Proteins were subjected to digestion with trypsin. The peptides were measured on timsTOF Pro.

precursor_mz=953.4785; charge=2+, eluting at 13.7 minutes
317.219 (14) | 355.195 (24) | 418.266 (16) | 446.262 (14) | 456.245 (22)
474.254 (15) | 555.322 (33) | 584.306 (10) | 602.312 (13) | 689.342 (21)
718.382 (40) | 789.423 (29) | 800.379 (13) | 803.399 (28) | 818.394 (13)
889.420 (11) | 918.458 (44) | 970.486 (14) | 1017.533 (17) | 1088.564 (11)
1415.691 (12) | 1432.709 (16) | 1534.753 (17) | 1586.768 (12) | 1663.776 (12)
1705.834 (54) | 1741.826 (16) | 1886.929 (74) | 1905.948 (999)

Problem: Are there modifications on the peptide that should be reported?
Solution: No, none to report.

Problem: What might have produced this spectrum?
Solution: SITATQSEAVEAYHTAVK
Conf.: 0.99
Also possible: none found

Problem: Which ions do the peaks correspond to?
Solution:
m/z 1905.948: precursor
m/z 1705.834: y16
m/z 918.458: y8
m/z 718.382: y6
m/z 555.322: y5
m/z 789.423: y7
m/z 355.195: b4-H2O
m/z 456.245: b5-H2O
m/z 689.342: b7
m/z 1017.533: y9
m/z 418.266: y4
m/z 1741.826: b17-H2O
m/z 1432.709: y13
m/z 474.254: b5
m/z 317.219: y3
m/z 970.486: b10-H2O
m/z 446.262: a5
m/z 800.379: b8-H2O
m/z 602.312: b6
m/z 818.394: b8
m/z 1586.768: y15-H2O
m/z 1415.691: y13-NH3
m/z 889.420: b9
m/z 1088.564: y10
m/z 584.306: b6-H2O

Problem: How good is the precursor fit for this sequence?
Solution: The m/z calculates to 953.4813, so the error is -2.9 ppm.